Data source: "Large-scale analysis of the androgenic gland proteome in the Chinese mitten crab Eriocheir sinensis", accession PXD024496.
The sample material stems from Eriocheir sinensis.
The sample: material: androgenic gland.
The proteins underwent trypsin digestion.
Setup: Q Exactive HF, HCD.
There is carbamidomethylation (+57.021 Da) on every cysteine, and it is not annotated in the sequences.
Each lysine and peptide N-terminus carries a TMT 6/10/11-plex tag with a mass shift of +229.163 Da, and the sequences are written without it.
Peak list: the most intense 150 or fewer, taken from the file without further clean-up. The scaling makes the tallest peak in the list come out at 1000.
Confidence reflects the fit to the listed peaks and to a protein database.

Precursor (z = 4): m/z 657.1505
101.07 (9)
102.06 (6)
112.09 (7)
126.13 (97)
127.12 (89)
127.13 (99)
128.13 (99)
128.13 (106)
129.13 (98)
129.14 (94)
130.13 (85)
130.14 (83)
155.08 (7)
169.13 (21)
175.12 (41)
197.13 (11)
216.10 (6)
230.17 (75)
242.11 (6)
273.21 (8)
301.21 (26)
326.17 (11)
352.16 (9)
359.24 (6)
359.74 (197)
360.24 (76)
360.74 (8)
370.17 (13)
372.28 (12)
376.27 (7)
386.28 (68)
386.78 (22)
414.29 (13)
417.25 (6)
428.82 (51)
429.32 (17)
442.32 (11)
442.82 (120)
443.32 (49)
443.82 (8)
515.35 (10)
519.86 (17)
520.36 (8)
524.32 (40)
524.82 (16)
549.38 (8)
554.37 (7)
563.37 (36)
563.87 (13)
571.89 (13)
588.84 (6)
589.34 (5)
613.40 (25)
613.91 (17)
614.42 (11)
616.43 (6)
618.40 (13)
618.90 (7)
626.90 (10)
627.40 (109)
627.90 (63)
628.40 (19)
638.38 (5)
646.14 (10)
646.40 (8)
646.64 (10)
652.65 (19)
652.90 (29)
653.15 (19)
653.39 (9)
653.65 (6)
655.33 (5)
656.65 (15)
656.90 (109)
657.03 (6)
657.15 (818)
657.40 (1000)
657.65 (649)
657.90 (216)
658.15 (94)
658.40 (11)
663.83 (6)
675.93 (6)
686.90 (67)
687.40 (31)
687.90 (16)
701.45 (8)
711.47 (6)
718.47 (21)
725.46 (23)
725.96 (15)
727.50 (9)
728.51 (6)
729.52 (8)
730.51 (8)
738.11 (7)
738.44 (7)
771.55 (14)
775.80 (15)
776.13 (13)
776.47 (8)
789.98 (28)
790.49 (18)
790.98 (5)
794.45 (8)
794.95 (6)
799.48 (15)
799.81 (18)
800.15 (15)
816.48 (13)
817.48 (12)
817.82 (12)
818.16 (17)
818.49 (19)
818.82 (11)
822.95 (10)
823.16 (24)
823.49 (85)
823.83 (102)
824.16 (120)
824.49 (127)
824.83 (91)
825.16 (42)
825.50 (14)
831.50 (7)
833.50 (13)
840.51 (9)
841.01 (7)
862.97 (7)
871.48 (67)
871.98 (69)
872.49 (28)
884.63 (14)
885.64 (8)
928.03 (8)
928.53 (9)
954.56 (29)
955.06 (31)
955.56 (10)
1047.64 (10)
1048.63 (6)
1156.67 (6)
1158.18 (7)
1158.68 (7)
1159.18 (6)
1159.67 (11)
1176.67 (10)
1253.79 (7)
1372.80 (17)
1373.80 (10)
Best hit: ALKLPGSQPVETLDSVKR
Confidence in the match: 99%
Elemental formula: C109[13C]12H208N27[15N]3O33; Theoretical neutral mass: 2624.5834 Da; Precursor mass error: -4.0 ppm; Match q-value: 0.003; Order not shown by the fragments: S15-K17
Explained peaks: {"657.40": "p++++ M+1", "657.15": "p++++", "657.65": "p++++ M+2", "657.90": "p++++ M+3", "359.74": "y_4++", "442.82": "b_4++", "627.40": "b_8++", "128.13": "reporter ion", "128.13": "reporter ion", "127.13": "reporter ion", "129.13": "reporter ion", "126.13": "reporter ion", "129.14": "reporter ion", "127.12": "reporter ion", "130.13": "reporter ion", "130.14": "reporter ion", "360.24": "y_4++ M+1", "230.17": "tag ion", "871.98": "y_14++ M+1", "386.28": "b_3++", "686.90": "y_10++", "871.48": "y_14++", "627.90": "b_8++ M+1", "443.32": "b_4++ M+1", "175.12": "y_1+", "524.32": "y_7++", "563.37": "b_7++", "687.40": "y_10++ M+1", "955.06": "b_14++ M+1", "954.56": "b_14++", "652.90": "p-NH3++++", "872.49": "y_14++ M+2", "789.98": "b_11++", "301.21": "b_1+", "725.46": "b_10++", "386.78": "b_3++ M+1", "169.13": "internal PV-CO", "718.47": "y_4+", "628.40": "b_8++ M+2", "652.65": "p-H2O++++", "653.15": "p-NH3++++ M+1", "790.49": "b_11++ M+1", "1372.80": "y_10+", "519.86": "b_6++", "687.90": "y_10++ M+2", "524.82": "y_7++ M+1", "725.96": "b_10++ M+1", "775.80": "y_17+++", "884.63": "b_4+", "771.55": "b_3+", "776.13": "y_17+++ M+1", "833.50": "y_5+", "816.48": "y_5-NH3+", "414.29": "b_2+", "563.87": "b_7++ M+1", "370.17": "internal PGSQ", "618.40": "b_8-H2O++", "817.48": "y_5-NH3+ M+1", "326.17": "internal PVE", "197.13": "internal PV", "614.42": "y_3-NH3+", "822.95": "y_13++", "515.35": "y_2-NH3+", "1176.67": "y_8+", "1373.80": "y_10+ M+1", "955.56": "b_14++ M+2", "1047.64": "y_7+", "928.53": "y_15++ M+1", "840.51": "b_12++", "653.39": "p-NH3++++ M+2", "101.07": "Q immonium", "885.64": "b_4+ M+1", "273.21": "a_1+", "443.82": "b_4++ M+2", "701.45": "y_4-NH3+", "360.74": "y_4++ M+2", "520.36": "b_6++ M+1", "776.47": "y_17+++ M+2", "928.03": "y_15++", "794.45": "y_12++", "1253.79": "b_8+", "862.97": "y_14-NH3++", "831.50": "b_12-H2O++", "554.37": "b_7-H2O++", "618.90": "b_8-H2O++ M+1", "841.01": "b_12++ M+1", "155.08": "internal PG", "738.44": "y_16+++ M+1", "738.11": "y_16+++", "112.09": "R-NH3 immonium", "417.25": "y_5++", "588.84": "y_8++", "242.11": "internal PGS", "216.10": "internal SQ", "653.65": "p-NH3++++ M+3", "794.95": "y_12++ M+1", "675.93": "b_9++", "102.06": "E immonium", "1048.63": "y_7+ M+1", "655.33": "internal PVETLD", "589.34": "y_8++ M+1", "790.98": "b_11++ M+2", "638.38": "y_9++"}